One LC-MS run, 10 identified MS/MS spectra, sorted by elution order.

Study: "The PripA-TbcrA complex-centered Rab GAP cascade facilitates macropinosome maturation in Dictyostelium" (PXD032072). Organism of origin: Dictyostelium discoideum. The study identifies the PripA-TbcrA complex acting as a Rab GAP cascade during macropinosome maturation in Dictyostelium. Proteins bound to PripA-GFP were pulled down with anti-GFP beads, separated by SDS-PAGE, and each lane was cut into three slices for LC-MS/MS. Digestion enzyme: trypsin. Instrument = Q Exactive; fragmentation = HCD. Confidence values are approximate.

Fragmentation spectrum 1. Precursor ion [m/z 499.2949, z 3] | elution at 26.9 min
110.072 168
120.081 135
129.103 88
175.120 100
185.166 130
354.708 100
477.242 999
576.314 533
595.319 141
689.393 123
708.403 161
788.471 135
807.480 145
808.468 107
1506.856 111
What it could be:
1. KSIHEIVLVGGSTR | high
PTMs: none
Elemental formula: C65H114N20O20
Calculated monoisotopic mass: 1494.8518 Da
Taxon: Dictyostelium discoideum
Precursor neutral mass: 1494.863 Da
Matched peaks: 175.120 y1 | 477.242 y5 | 576.314 y6 | 689.393 y7 | 788.471 y8 | 595.319 b5 | 708.403 b6 | 354.708 b6(2+) | 807.480 b7 | 110.072 Imm-H

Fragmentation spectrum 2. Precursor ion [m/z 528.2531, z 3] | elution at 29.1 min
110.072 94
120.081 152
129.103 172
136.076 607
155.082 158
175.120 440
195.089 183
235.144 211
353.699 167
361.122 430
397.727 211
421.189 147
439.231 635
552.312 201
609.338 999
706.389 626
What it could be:
1. YVGHSMSDPGITYR | high
PTMs: none
Elemental formula: C69H103N19O22S
Calculated monoisotopic mass: 1581.7246 Da
Taxon: Dictyostelium discoideum
Precursor neutral mass: 1581.737 Da
Matched peaks: 175.120 y1 | 439.231 y3 | 552.312 y4 | 609.338 y5 | 706.389 y6 | 353.699 y6(2+) | 235.144 a2 | 155.082 PG internal | 195.089 GH internal | 110.072 Imm-H | 136.076 Imm-Y

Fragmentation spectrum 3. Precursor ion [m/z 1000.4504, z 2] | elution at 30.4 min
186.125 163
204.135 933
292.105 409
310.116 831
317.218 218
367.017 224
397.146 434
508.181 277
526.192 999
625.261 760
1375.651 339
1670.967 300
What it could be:
1. GDHSEVSNQM[Oxidation]YANYAIGK | high
PTMs: oxidation on M10
Elemental formula: C84H126N24O31S
Calculated monoisotopic mass: 1998.8742 Da
Taxon: Dictyostelium discoideum
Precursor neutral mass: 1998.886 Da
Matched peaks: 204.135 y2 | 317.218 y3 | 310.116 b3 | 397.146 b4 | 526.192 b5 | 625.261 b6 | 186.125 y2-18 | 292.105 b3-18 | 508.181 b5-18

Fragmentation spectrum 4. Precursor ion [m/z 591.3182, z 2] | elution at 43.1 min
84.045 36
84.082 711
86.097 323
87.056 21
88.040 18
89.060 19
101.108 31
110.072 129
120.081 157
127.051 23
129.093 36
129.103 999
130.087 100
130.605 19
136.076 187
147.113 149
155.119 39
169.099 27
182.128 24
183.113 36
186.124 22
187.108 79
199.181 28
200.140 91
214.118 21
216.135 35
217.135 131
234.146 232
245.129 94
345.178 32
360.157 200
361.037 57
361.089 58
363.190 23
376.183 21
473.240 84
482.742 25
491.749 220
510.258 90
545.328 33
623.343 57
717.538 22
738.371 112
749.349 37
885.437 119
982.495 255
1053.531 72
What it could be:
1. KAPFDLFESK | very high
PTMs: none
Elemental formula: C56H84N12O16
Calculated monoisotopic mass: 1180.6128 Da
Taxon: Dictyostelium discoideum
Precursor neutral mass: 1180.622 Da
Matched peaks: 147.113 y1 | 234.146 y2 | 363.190 y3 | 510.258 y4 | 623.343 y5 | 738.371 y6 | 885.437 y7 | 982.495 y8 | 491.749 y8(2+) | 1053.531 y9 | 200.140 b2 | 129.103 y1-18 | 130.087 y1-17 | 216.135 y2-18 | 345.178 y3-18 | 482.742 y8-18(2+) | 182.128 b2-18 | 183.113 b2-17 | 101.108 a1 | 169.099 AP internal | 217.135 PF-28 internal | 245.129 PF internal | 360.157 PFD internal | 473.240 PFDL internal | 749.349 PFDLFE internal | 84.045 Imm-E-18 | 84.082 Imm-K-17 | 86.097 Imm-L/I | 88.040 Imm-D | 120.081 Imm-F

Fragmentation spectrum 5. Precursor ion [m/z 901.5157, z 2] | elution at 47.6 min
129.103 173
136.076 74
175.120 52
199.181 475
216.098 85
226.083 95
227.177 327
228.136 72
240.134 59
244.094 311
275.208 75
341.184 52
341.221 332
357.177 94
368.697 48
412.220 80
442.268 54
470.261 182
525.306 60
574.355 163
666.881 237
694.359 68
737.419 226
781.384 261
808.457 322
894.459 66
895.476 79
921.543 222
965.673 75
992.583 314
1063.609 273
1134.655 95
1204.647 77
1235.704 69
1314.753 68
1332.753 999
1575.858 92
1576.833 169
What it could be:
1. IINEPTAAAIAYGLEKK | very high
PTMs: none
Elemental formula: C82H136N20O25
Calculated monoisotopic mass: 1800.9985 Da
Precursor neutral mass: 1801.017 Da
Matched peaks: 275.208 y2 | 574.355 y5 | 737.419 y6 | 808.457 y7 | 921.543 y8 | 992.583 y9 | 1063.609 y10 | 1134.655 y11 | 1235.704 y12 | 1332.753 y13 | 666.881 y13(2+) | 1575.858 y15 | 227.177 b2 | 341.221 b3 | 470.261 b4 | 129.103 y1-18 | 1314.753 y13-18 | 199.181 a2 | 442.268 a4 | 216.098 NE-28 internal | 226.083 NE-18 internal | 228.136 IN internal | 244.094 NE internal | 341.184 PTAA internal | 357.177 INE internal | 412.220 PTAAA internal | 525.306 PTAAAI internal | 136.076 Imm-Y

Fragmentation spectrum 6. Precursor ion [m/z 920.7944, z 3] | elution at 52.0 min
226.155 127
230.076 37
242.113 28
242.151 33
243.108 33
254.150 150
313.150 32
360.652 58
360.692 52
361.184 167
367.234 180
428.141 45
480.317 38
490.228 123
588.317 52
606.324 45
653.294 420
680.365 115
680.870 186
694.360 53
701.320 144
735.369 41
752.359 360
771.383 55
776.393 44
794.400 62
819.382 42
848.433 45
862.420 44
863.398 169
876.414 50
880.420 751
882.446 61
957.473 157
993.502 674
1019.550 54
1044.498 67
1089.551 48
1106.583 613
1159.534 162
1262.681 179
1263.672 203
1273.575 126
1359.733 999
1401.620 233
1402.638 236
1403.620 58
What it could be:
1. KTQTFSTYSDNQPGVLIQVYEGER | very high
PTMs: none
Elemental formula: C121H186N32O42
Calculated monoisotopic mass: 2759.3402 Da
Taxon: Dictyostelium discoideum
Precursor neutral mass: 2759.361 Da
Matched peaks: 361.184 y3 | 490.228 y4 | 653.294 y5 | 752.359 y6 | 880.420 y7 | 993.502 y8 | 1106.583 y9 | 1262.681 y11 | 1359.733 y12 | 680.365 y12(2+) | 606.324 b5 | 794.400 b7 | 957.473 b8 | 1044.498 b9 | 1159.534 b10 | 1273.575 b11 | 1401.620 b12 | 701.320 b12(2+) | 862.420 y7-18 | 863.398 y7-17 | 1089.551 y9-17 | 588.317 b5-18 | 776.393 b7-18 | 819.382 b15-17(2+) | 230.076 DN internal | 242.151 IQ internal | 243.108 NQ internal | 254.150 PGV internal | 367.234 PGVL internal | 480.317 PGVLI internal | 680.870 y12(2+) isotope

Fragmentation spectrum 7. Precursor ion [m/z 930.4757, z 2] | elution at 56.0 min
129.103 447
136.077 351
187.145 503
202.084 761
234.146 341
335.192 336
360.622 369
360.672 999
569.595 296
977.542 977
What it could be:
1. SNYNFEKPFVWLTSK | high
PTMs: none
Elemental formula: C89H126N20O24
Calculated monoisotopic mass: 1858.9254 Da
Taxon: Dictyostelium discoideum
Precursor neutral mass: 1858.937 Da
Matched peaks: 234.146 y2 | 335.192 y3 | 977.542 y8 | 202.084 b2 | 129.103 y1-18 | 136.077 Imm-Y

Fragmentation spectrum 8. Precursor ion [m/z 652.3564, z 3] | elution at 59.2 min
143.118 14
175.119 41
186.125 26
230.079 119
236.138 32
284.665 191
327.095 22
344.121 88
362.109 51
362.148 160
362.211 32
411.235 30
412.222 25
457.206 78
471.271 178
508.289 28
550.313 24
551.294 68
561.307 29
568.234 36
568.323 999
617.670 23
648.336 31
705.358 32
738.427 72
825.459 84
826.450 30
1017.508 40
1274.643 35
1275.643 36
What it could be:
1. DNNLLGKFDLSGIPPAQR | very high
PTMs: none
Elemental formula: C86H139N25O27
Calculated monoisotopic mass: 1954.0272 Da
Taxon: Dictyostelium discoideum
Precursor neutral mass: 1954.047 Da
Matched peaks: 175.119 y1 | 471.271 y4 | 236.138 y4(2+) | 568.323 y5 | 284.665 y5(2+) | 738.427 y7 | 825.459 y8 | 230.079 b2 | 344.121 b3 | 457.206 b4 | 1017.508 b9 | 1274.643 b12 | 551.294 y5-17 | 327.095 b3-17 | 186.125 GK internal | 1275.643 b12 isotope

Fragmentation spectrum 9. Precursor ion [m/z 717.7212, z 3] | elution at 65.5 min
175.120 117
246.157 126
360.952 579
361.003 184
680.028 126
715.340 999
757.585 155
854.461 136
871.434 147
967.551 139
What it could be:
1. EPSIQTVVIIAEGVPENEAR | high
PTMs: none
Elemental formula: C93H155N25O33
Calculated monoisotopic mass: 2150.1219 Da
Taxon: Dictyostelium discoideum
Precursor neutral mass: 2150.142 Da
Matched peaks: 175.120 y1 | 246.157 y2 | 715.340 y6 | 871.434 y8 | 854.461 b8 | 967.551 b9

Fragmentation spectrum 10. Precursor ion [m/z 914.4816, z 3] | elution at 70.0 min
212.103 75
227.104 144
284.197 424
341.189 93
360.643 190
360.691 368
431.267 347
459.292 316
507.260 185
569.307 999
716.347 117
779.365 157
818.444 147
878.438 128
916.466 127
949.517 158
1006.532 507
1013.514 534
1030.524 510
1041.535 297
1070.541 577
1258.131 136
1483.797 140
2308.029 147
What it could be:
1. GILFIGTGVSGGEEGALLGPSIM[Oxidation]PGGNPK | high
PTMs: oxidation on M23
Elemental formula: C121H197N31O39S
Calculated monoisotopic mass: 2740.4106 Da
Taxon: Dictyostelium discoideum
Precursor neutral mass: 2740.423 Da
Matched peaks: 569.307 y6 | 716.347 y7 | 916.466 y9 | 1013.514 y10 | 507.260 y10(2+) | 1070.541 y11 | 284.197 b3 | 431.267 b4 | 341.189 y3-17 | 949.517 y10-64 | 1006.532 y11-64 | 212.103 NP internal